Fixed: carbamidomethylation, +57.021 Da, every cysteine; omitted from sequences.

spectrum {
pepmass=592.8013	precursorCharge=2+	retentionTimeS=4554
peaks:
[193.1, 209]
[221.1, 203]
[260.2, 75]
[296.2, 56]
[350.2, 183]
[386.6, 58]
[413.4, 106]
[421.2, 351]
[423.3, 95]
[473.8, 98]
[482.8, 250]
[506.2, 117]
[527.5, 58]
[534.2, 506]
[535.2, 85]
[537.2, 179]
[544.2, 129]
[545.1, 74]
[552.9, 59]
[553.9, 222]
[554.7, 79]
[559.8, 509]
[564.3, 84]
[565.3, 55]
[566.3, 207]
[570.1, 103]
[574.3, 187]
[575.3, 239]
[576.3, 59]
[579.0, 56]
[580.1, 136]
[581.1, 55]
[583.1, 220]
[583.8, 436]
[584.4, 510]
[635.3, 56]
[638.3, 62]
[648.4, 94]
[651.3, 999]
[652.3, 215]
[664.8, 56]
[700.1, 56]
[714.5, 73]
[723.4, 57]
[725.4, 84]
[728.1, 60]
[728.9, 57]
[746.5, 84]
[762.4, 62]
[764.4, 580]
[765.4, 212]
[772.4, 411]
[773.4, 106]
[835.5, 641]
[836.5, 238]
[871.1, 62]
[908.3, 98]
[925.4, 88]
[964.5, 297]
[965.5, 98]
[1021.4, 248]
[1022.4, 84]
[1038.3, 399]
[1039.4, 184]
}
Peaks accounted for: 260.2 [y(2) +IK]; 423.3 [y(3) +Y]; 537.2 [y(4) +N]; 651.3 [y(5) +N]; 764.4 [y(6) +I]; 835.5 [y(7) +A]; 964.5 [y(8) +E]; 482.8 [y(8)^2+]; 564.3 [y(9)^2+ +Y]; 221.1 [b(2) +GY]; 350.2 [b(3) +E]; 421.2 [b(4) +A]; 534.2 [b(5) +I]; 648.4 [b(6) +N]; 762.4 [b(7) +N]; 925.4 [b(8) +Y]; 1038.3 [b(9) +I]; 908.3 [b(8)-NH3]; 1021.4 [b(9)-NH3]; 193.1 [a(2)]; 506.2 [a(5)]; 583.8 [prec-H2O^2+]; 535.2 [b(5) iso1]; 652.3 [y(5) iso1]; 765.4 [y(6) iso1]; 836.5 [y(7) iso1]; 965.5 [y(8) iso1]; 1022.4 [b(9)-NH3 iso1]; 1039.4 [b(9) iso1]
Peptide candidates:
1. GYEAINNYIK: 99%
Elemental formula: C54H81N13O17; Matched intensity: 62%; Bond coverage: 9 of 9; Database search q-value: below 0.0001; Organism: Magallana gigas; Neutral mass: 1183.588 Da; Order not fixed by the main ion series: none

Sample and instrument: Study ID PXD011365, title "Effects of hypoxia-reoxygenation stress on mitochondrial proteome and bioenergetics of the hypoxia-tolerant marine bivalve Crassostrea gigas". Organism of origin: Magallana gigas. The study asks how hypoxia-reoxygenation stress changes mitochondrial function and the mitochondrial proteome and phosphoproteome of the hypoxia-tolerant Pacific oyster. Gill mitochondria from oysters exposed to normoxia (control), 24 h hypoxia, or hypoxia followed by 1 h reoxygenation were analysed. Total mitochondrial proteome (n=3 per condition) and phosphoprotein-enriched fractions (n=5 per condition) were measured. Experimental condition: material: gill mitochondria; extract: phosphoprotein-enriched mitochondrial proteins. Cleavage enzyme: trypsin. The fragments were produced by CID. MS2 resolution: low (0.5 m/z tolerance).